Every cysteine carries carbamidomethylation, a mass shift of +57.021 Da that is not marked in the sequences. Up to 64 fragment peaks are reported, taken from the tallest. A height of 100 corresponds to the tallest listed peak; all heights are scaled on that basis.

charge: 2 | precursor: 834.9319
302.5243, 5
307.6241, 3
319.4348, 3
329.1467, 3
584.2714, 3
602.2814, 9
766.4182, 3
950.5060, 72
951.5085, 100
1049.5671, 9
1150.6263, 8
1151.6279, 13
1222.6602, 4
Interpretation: TSSATATVPSPAPASAPR (tentative)
Measured neutral mass: 1667.849 Da
Matched peaks: 329.1467 b4-H2O+, 602.2814 b7-H2O+, 766.4182 y8+, 950.5060 y10+, 1049.5671 y11+, 1150.6263 y12+

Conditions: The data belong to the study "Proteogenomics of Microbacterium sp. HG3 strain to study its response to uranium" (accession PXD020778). Taxon: Microbacterium sp. Sample details: strain: HG3. The peptides result from digestion with trypsin. The peptides were measured on Q Exactive HF.